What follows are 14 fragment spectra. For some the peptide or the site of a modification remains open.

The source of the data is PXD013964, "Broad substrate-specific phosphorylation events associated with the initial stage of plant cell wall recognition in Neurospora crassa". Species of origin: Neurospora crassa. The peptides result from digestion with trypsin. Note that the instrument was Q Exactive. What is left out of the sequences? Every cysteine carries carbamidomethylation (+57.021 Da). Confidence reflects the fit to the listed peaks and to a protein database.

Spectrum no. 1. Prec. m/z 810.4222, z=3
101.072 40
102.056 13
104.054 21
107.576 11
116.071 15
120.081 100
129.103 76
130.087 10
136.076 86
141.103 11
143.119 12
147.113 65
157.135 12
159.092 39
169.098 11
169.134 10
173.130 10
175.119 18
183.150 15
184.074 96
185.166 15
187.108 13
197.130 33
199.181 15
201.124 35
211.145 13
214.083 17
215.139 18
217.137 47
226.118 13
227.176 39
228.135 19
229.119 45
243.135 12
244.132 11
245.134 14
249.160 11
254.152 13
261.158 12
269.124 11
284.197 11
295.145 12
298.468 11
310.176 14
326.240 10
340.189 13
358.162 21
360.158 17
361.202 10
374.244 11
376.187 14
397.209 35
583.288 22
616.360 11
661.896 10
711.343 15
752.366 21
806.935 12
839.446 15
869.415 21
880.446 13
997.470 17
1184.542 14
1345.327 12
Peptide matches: {"MIDLFLVSVLLDAGAGTQWSYK at M+2": "probable, 90%"}
Elemental formula: C113H175N25O32S
Order taken from the database: M1-I2, L4-A13, G14-A15, G16-T17
What each peak is: imm Q (101.07) | imm M (104.05) | imm F (120.08) | y_1-H2O+ (129.10) | y_1-NH3+ (130.09) | imm Y (136.08) | y_1+ (147.11) | imm W (159.09) | a_2+ (217.14) | b_2+ (245.13) | y_2+ (310.18) | b_3+ (360.16) | int LFL (374.24) | int DLF (376.19) | y_3+ (397.21) | y_4+ (583.29) | y_5+ (711.34) | y_7+ (869.42) | y_9+ (997.47)

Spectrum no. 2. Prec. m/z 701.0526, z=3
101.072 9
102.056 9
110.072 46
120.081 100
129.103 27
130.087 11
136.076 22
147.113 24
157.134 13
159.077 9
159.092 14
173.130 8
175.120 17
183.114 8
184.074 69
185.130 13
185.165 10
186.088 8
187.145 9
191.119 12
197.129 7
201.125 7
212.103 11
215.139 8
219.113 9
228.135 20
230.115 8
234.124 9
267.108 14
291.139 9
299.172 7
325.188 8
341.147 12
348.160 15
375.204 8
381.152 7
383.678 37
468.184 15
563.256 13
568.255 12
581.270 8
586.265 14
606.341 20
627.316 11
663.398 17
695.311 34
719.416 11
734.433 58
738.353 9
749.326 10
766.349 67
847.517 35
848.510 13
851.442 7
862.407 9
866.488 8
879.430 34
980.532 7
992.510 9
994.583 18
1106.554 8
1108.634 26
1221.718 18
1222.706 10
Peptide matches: {"HENSINAILNFLANVFRK at M+1": "secure, 99%"}
Elemental formula: C95H150N28O26
Order taken from the database: H1-E2, N14-R17
What each peak is: imm E (102.06) | imm H (110.07) | imm F (120.08) | y_1-H2O+ (129.10) | y_1-NH3+ (130.09) | y_1+ (147.11) | int AI-CO (157.13) | int SI-CO (173.13) | int SI-H2O (183.11) | int AI (185.13) | int NA (186.09) | int SI (201.13) | int IN (228.14) | b_2+ (267.11) | b_5++ (291.14) | int INA (299.17) | b_6++ (348.16) | int LNF (375.20) | b_3+ (381.15) | b_7++ (383.68) | b_4+ (468.18) | b_5-H2O+ (563.26) | b_5+ (581.27) | b_11++ (627.32) | y_5+ (663.40) | b_6+ (695.31) | y_6+ (734.43) | a_7+ (738.35) | b_7-NH3+ (749.33) | b_7+ (766.35) | y_7+ (847.52) | a_8+ (851.44) | b_8-NH3+ (862.41) | b_8+ (879.43) | b_9+ (992.51) | y_8+ (994.58) | b_10+ (1106.55) | y_9+ (1108.63) | y_10+ (1221.72)

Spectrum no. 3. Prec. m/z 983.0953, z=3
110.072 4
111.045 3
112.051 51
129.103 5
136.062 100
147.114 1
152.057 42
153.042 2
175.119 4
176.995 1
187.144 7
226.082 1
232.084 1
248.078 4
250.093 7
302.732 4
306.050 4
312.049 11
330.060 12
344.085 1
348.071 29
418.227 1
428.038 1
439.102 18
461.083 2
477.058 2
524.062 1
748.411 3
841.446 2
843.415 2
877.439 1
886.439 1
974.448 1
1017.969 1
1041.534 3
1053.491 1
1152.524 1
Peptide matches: {"T[Phospho]ISEDTNASAGTSSTHHQPTPAEQAAEK at M+1": "outside chance, 35%", "TIS[Phospho]EDTNASAGTSSTHHQPTPAEQAAEK at M+1": "outside chance, 35%", "TISEDT[Phospho]NASAGTSSTHHQPTPAEQAAEK at M+1": "outside chance, 15%"}
What each peak is (top candidate): imm H (110.07) | y_1-H2O+ (129.10) | y_1+ (147.11) | y_4+ (418.23) | y_8+ (843.42) | y_19++ (974.45) | y_20++ (1017.97) | y_21++ (1053.49) | y_23-NH3++ (1152.52)

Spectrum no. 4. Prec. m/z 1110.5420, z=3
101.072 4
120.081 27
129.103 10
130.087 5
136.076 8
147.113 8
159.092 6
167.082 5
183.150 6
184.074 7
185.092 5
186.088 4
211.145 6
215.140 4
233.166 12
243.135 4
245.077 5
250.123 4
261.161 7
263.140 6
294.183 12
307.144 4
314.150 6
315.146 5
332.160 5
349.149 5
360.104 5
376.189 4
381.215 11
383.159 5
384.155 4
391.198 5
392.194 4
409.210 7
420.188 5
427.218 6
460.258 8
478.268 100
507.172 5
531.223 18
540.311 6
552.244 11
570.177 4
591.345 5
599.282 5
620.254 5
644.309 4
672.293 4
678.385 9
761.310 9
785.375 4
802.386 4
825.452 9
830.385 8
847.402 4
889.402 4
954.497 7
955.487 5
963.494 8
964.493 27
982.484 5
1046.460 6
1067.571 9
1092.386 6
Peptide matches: {"IFDDEPLSELTSTIGQDN[Deamidated]GDILEFSIPSFK at M+1": "uncertain, 50%", "IFDDEPLSELTSTIGQDNGDILEFSIPSFK at M+2": "outside chance, 35%"}
What each peak is (top candidate): imm Q (101.07) | imm F (120.08) | y_1-H2O+ (129.10) | y_1-NH3+ (130.09) | y_1+ (147.11) | int PS-H2O (167.08) | int PL-CO (183.15) | int PS (185.09) | int GQ (186.09) | int PL (211.15) | int LT (215.14) | a_2+ (233.17) | int EL (243.14) | int DE (245.08) | b_2+ (261.16) | y_2+ (294.18) | int PSF-H2O (314.15) | int PSF (332.16) | int DDE (360.10) | b_3+ (376.19) | y_3+ (381.22) | int EPLS (427.22) | y_4-H2O+ (460.26) | y_4+ (478.27) | int FDDE (507.17) | y_5+ (591.35) | b_5+ (620.25) | y_6+ (678.39) | y_7+ (825.45) | b_7+ (830.39) | y_15-NH3++ (847.40) | y_8+ (954.50) | y_18-H2O++ (982.48) | b_9+ (1046.46) | y_9+ (1067.57)

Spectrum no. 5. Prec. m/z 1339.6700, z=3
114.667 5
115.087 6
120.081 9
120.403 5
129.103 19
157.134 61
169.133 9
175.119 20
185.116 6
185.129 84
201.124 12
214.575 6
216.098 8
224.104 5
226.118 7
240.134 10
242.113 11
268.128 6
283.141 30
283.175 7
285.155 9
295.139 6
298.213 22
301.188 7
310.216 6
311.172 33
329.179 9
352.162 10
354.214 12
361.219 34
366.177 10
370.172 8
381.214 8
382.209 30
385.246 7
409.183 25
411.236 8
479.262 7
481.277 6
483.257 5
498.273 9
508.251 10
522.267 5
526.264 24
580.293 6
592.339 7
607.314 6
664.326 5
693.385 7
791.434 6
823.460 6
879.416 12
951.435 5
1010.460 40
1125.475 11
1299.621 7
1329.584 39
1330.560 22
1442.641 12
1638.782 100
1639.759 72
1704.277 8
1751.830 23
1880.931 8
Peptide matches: {"AILSGPAGGVVGYAITSYDENTKIPVIGFDMGGTSTDVSR at M+1": "favoured, 80%", "AILSGPAGGVVGYAITSYDEN[Deamidated]TKIPVIGFDMGGTSTDVSR": "outside chance, 10%"}
What each peak is (top candidate): imm F (120.08) | a_2+ (157.13) | y_1+ (175.12) | b_2+ (185.13) | int LS (201.12) | int NT (216.10) | int SGP-H2O (224.10) | int GPA (226.12) | int SGP (242.11) | int GPAG (283.14) | int AGGV (285.16) | b_3+ (298.21) | y_3+ (361.22) | int PAGGV (382.21) | b_4+ (385.25) | int PAGGVV (481.28) | b_7-H2O+ (592.34) | y_6+ (664.33) | b_10+ (823.46) | y_9+ (879.42) | y_10+ (1010.46) | y_11+ (1125.48) | y_13+ (1329.58) | y_14+ (1442.64) | y_16+ (1638.78)

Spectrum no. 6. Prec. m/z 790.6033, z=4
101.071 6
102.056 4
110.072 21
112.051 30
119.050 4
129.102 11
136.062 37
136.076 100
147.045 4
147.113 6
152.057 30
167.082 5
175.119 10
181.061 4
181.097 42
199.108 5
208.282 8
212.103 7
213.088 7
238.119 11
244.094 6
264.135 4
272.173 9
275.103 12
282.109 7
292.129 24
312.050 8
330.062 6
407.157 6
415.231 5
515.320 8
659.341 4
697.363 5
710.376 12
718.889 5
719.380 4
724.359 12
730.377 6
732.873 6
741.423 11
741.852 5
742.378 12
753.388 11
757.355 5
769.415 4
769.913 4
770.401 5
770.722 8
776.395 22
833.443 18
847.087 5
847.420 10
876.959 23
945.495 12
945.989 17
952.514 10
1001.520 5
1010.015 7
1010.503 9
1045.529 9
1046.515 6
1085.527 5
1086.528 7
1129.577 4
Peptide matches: {"YQDDPDS[Phospho]PAAEHSGATTSGGNLAAVHTRPR at M+1": "probable, 90%"}
Elemental formula: C127H197N42O51P
Order taken from the database: Y1-Q2, D4-S7, P8-A9, G14-A15, T17-R28
What each peak is: imm Q (101.07) | imm E (102.06) | imm H (110.07) | imm Y (136.08) | y_1+ (175.12) | int DP (213.09) | int QD (244.09) | a_2+ (264.14) | y_2+ (272.17) | b_2-NH3+ (275.10) | b_2+ (292.13) | b_3+ (407.16) | y_21+++ (697.36) | y_14-NH3++ (710.38) | y_14++ (718.89) | y_23+++ (753.39) | y_15++ (769.42) | y_15++ 13C (769.91) | y_17++ (833.44) | y_18++ (876.96) | y_19++ (945.50) | y_19++ 13C (945.99) | y_20++ (1010.02) | y_21++ (1045.53) | y_23++ (1129.58)

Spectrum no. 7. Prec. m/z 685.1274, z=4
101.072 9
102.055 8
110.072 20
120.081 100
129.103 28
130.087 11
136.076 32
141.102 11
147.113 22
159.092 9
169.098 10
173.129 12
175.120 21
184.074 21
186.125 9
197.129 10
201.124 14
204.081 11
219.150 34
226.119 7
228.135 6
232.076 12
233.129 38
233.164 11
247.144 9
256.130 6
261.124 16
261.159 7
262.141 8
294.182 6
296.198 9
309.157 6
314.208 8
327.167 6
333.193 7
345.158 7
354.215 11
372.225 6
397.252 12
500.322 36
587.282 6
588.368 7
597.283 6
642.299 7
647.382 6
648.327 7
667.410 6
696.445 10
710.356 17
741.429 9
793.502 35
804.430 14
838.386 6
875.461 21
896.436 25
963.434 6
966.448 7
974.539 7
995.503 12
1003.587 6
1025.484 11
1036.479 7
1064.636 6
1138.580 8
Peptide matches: {"FVPYPASAINAVAFSHSALPPVPAGKK at M+1": "uncertain, 55%"}
What each peak is: imm H (110.07) | imm F (120.08) | y_1-H2O+ (129.10) | y_1-NH3+ (130.09) | imm Y (136.08) | y_1+ (147.11) | a_2+ (219.15) | int PAG (226.12) | b_2+ (247.14) | int PAS (256.13) | int PPV (294.18) | int PASA (327.17) | int PAGK (354.22) | y_8++ (397.25) | y_5+ (500.32) | int PYPASA (587.28) | y_7+ (696.45) | y_8+ (793.50) | y_11+ (1064.64)

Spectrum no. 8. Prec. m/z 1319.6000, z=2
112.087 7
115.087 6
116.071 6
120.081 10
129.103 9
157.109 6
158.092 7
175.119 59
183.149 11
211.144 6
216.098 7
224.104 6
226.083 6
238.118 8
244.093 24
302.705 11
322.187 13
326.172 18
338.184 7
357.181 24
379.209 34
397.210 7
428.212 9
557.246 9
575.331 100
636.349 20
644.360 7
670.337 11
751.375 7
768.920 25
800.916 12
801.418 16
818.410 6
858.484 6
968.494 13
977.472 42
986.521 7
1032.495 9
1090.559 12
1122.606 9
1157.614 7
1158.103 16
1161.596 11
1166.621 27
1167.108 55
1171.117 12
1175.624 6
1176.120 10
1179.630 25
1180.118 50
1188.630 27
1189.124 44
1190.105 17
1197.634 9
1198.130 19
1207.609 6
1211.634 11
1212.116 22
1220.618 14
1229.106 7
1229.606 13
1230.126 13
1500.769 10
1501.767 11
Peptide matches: {"S[Phospho]ESAPIDANGNPELALPEDANIYR at M+2": "favoured, 75%", "SES[Phospho]APIDANGNPELALPEDANIYR at M+2": "outside chance, 15%"}
What each peak is (top candidate): imm R-NH3 (112.09) | y_1-H2O+ (157.11) | y_1-NH3+ (158.09) | y_1+ (175.12) | y_2+ (338.18) | y_5+ (636.35) | y_6+ (751.38) | y_8+ (977.47) | y_9+ (1090.56) | y_10+ (1161.60) | y_13+ (1500.77) | y_13+ 13C (1501.77)

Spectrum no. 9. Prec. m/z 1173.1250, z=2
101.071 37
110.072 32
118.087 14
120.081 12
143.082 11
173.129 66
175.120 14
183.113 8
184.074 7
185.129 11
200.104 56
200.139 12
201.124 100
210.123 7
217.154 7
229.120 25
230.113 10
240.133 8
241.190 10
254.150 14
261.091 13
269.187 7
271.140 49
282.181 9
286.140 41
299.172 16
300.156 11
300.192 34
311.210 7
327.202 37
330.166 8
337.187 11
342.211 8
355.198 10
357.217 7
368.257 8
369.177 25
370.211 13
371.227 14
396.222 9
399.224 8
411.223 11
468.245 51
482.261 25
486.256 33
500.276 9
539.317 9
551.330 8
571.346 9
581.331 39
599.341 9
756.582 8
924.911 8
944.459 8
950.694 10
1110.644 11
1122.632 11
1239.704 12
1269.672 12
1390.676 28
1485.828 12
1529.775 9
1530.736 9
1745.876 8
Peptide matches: {"SIVEGIMEFVERPVGTIAAQVV at M+1": "probable, 90%"}
Elemental formula: C105H174N26O32S
Order taken from the database: S1-I2, E4-G5, M7-E8, F9-V10, P13-Q20
What each peak is: imm Q (101.07) | y_1+ (118.09) | imm F (120.08) | int AA (143.08) | a_2+ (173.13) | b_2-H2O+ (183.11) | int IA (185.13) | int AQ (200.10) | b_2+ (201.12) | y_2+ (217.15) | int VE (229.12) | int PVG (254.15) | int ME (261.09) | int AAQ (271.14) | b_3-H2O+ (282.18) | int VEG (286.14) | int AQV (299.17) | int EGI (300.16) | b_3+ (300.19) | y_3-H2O+ (327.20) | int PVGT (355.20) | int AAQV (370.21) | int VGTI (371.23) | y_4-NH3+ (399.22) | b_4-H2O+ (411.22) | b_5-H2O+ (468.25) | b_5+ (486.26) | int PVGTIA (539.32) | a_6+ (571.35) | b_6-H2O+ (581.33) | b_6+ (599.34) | y_11+ (1110.64) | y_12+ (1239.70) | b_12+ (1390.68) | y_14+ (1485.83)

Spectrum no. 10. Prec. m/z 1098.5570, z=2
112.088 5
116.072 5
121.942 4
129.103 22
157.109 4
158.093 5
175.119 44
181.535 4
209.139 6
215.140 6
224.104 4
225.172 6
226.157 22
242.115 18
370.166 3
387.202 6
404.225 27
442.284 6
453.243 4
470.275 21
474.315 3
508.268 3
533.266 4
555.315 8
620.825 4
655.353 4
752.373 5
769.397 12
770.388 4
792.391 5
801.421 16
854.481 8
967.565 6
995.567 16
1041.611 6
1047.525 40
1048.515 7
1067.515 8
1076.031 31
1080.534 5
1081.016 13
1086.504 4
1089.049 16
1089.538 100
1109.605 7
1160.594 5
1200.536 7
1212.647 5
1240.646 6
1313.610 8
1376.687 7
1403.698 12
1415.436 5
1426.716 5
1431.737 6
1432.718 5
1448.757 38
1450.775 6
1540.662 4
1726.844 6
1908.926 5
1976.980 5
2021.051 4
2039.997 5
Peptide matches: {"RLAENANIINMYGTTETQR at M+1": "secure, 99%"}
Elemental formula: C91H151N29O32S
Order taken from the database: R1-E4, N5-A6, G13-T15, T17-Q18
What each peak is: imm R-NH3 (112.09) | y_1-H2O+ (157.11) | y_1-NH3+ (158.09) | y_1+ (175.12) | y_3-NH3+ (387.20) | y_3+ (404.23) | b_4-NH3+ (453.24) | b_4+ (470.28) | y_4+ (533.27) | b_10++ (555.32) | b_11++ (620.83) | b_6+ (655.35) | b_7-NH3+ (752.37) | b_7+ (769.40) | y_7+ (792.39) | a_9+ (967.57) | b_9+ (995.57) | y_9+ (1086.50) | prec-H2O++ (1089.05) | prec-NH3++ (1089.54) | b_10+ (1109.61) | y_10+ (1200.54) | a_11+ (1212.65) | b_11+ (1240.65) | y_11+ (1313.61) | b_12+ (1403.70) | y_12+ (1426.72)

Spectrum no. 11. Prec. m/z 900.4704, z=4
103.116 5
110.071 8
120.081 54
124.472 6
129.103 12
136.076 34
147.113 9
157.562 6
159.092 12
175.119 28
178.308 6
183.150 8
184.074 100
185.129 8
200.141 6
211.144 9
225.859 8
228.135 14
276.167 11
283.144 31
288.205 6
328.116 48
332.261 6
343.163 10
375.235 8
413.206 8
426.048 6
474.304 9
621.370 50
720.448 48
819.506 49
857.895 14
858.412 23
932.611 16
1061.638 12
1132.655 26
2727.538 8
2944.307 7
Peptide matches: {"FYGDKNKADAVYAGVDPLTPDDIAEIVVFVVTR at M+1": "probable, 85%", "FYGDKN[Deamidated]KADAVYAGVDPLTPDDIAEIVVFVVTR": "outside chance, 5%"}
Elemental formula: C165H253N39O51
Order taken from the database: F1-D16, P17-I23
What each peak is (top candidate): imm F (120.08) | imm Y (136.08) | y_1+ (175.12) | int PL-CO (183.15) | int IA (185.13) | int KA (200.14) | int PL (211.14) | int AGV (228.14) | y_2+ (276.17) | a_2+ (283.14) | int PDD (328.12) | int AGVD (343.16) | y_3+ (375.24) | y_4+ (474.30) | y_5+ (621.37) | y_6+ (720.45) | y_7+ (819.51) | b_16++ (857.90) | y_8+ (932.61) | y_9+ (1061.64) | y_10+ (1132.66)

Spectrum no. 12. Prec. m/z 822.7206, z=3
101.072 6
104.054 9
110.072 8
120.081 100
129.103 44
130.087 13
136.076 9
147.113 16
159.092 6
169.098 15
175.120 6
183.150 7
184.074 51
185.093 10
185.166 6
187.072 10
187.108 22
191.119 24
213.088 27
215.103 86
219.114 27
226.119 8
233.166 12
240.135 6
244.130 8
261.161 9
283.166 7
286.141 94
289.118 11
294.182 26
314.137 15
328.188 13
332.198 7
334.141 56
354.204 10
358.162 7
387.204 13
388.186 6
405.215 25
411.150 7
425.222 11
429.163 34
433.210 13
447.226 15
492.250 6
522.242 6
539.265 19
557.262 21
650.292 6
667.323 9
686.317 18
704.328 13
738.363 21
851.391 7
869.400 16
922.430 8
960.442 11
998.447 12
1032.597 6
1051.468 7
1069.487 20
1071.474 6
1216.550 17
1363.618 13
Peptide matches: {"VDAFLPDTDKFFAEMAQNMFK at M+1": "secure, 99%"}
Elemental formula: C113H165N25O33S2
Order taken from the database: V1-D2, P6-K10
What each peak is: imm Q (101.07) | imm M (104.05) | imm F (120.08) | y_1-H2O+ (129.10) | y_1-NH3+ (130.09) | y_1+ (147.11) | int PD-CO (185.09) | int DA (187.07) | a_2+ (187.11) | int AF-CO (191.12) | int PD (213.09) | b_2+ (215.10) | int AF (219.11) | int FL-CO (233.17) | int DK (244.13) | int FL (261.16) | b_3+ (286.14) | y_2+ (294.18) | int PDT (314.14) | int AFL (332.20) | int DAF (334.14) | a_4+ (405.22) | y_3+ (425.22) | int PDTD (429.16) | b_4+ (433.21) | int DAFL (447.23) | int TDKF (492.25) | y_4-NH3+ (522.24) | y_4+ (539.27) | y_5-NH3+ (650.29) | y_5+ (667.32) | int PDTDKF (704.33) | y_6+ (738.36) | y_7+ (869.40) | y_16++ (960.44) | y_8+ (998.45) | y_9-H2O+ (1051.47) | y_9+ (1069.49) | y_10+ (1216.55) | y_11+ (1363.62)

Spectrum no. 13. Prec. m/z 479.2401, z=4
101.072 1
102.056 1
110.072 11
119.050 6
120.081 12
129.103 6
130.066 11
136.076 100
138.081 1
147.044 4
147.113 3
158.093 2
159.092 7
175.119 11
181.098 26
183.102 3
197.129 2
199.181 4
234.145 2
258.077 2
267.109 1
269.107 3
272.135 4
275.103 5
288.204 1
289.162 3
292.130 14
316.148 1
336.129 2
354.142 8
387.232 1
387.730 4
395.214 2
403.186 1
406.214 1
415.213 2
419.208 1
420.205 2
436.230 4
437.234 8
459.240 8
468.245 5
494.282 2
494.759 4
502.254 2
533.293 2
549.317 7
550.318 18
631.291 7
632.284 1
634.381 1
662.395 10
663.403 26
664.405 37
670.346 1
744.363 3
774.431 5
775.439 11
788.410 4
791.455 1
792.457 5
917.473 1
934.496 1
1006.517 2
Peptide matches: {"THRVPAWSAYISEHMK at M+1": "probable, 85%"}
Elemental formula: C86H129N25O23S
Order taken from the database: T1-R3, P5-S8, S12-E13, H14-M15
What each peak is: imm E (102.06) | imm H (110.07) | y_1-H2O+ (129.10) | imm Y (136.08) | y_1+ (147.11) | imm W (159.09) | y_5++ (316.15) | int SEH-H2O (336.13) | int SEH (354.14) | b_3+ (395.21) | y_3+ (415.21) | b_8-H2O++ (459.24) | b_8++ (468.25) | b_4+ (494.28) | b_9-H2O++ (494.76) | y_5+ (631.29) | y_6+ (744.36) | b_8-H2O+ (917.47) | b_9+ (1006.52)

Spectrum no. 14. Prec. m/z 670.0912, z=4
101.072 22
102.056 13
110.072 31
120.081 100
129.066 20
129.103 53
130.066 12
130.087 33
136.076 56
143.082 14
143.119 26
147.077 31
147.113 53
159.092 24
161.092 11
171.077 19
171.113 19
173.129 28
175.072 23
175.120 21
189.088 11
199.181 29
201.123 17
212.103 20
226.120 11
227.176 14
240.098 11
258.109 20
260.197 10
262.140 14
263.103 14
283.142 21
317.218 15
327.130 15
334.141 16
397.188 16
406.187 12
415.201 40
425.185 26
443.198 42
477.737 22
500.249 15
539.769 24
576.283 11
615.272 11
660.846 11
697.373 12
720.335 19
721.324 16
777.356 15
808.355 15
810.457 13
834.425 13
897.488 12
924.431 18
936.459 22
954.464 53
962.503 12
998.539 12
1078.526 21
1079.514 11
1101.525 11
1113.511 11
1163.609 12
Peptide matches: {"SSTSLSARPWVLSTTFPNKDHTDK at M+2": "probable, 90%"}
Elemental formula: C117H183N33O39
Order taken from the database: T3-T15, P17-K19, H21-T22
What each peak is: imm H (110.07) | imm F (120.08) | y_1-H2O+ (129.10) | y_1-NH3+ (130.09) | a_2+ (147.08) | y_1+ (147.11) | imm W (159.09) | b_2+ (175.07) | b_3-H2O+ (258.11) | y_2+ (262.14) | y_8++ (477.74) | y_4+ (500.25) | y_5+ (615.27) | y_22+++ (834.43) | y_8-H2O+ (936.46) | y_8+ (954.46) | y_9+ (1101.53)